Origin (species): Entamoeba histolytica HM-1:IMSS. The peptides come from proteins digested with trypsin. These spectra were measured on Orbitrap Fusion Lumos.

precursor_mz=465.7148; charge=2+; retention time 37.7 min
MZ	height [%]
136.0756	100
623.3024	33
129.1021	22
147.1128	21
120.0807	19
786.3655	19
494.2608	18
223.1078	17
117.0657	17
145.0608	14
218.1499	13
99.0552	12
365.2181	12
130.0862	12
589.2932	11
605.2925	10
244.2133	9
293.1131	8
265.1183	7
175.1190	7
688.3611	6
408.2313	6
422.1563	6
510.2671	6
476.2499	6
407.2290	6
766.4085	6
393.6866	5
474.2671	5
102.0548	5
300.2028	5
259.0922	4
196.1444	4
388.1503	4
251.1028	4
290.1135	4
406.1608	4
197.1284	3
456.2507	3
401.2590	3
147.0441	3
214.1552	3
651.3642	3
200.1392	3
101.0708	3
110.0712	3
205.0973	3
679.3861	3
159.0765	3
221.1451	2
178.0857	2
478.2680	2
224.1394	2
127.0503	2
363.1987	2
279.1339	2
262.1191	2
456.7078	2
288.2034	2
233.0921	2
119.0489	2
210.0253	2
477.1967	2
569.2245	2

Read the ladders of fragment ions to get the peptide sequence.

Precursor m/z 465.7148, charge 2+, neutral mass 929.415 Da.

y series from the C-terminal end, starting value H2O + H+ (19.018):
y1 147.1128: +128.0950 = K
y2 218.1499: +71.0371 = A
y3 365.2181: +147.0682 = F
y4 494.2608: +129.0427 = E
y5 623.3024: +129.0416 = E
y6 786.3655: +163.0631 = Y
Going from the last y ion to the whole peptide (MH+): 144.06 = a gap that could be G + S

Combined: [144.06]YEEFAK. These steps give only the mass of each gap.

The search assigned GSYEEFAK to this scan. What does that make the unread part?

144.06: GS, 144.053 by calculation
Peptide mass: 929.413 Da (calculated).

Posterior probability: 99%
Peak assignments: 147.1128 -> y1 | 218.1499 -> y2 | 365.2181 -> y3 | 494.2608 -> y4 | 623.3024 -> y5 | 786.3655 -> y6 | 393.6866 -> y6++ | 145.0608 -> b2 | 129.1021 -> y1-H2O | 130.0862 -> y1-NH3 | 200.1392 -> y2-H2O | 476.2499 -> y4-H2O | 605.2925 -> y5-H2O | 127.0503 -> b2-H2O | 290.1135 -> b3-H2O | 117.0657 -> a2 | 456.7078 -> precursor-H2O++ | 223.1078 -> int SY-CO | 233.0921 -> int SY-H2O | 251.1028 -> int SY | 259.0922 -> int EE | 265.1183 -> int YE-CO | 293.1131 -> int YE | 388.1503 -> int EEF-H2O | 406.1608 -> int EEF | 422.1563 -> int YEE | 477.1967 -> int EEFA | 569.2245 -> int YEEF | 102.0548 -> E immonium | 120.0807 -> F immonium | 136.0756 -> Y immonium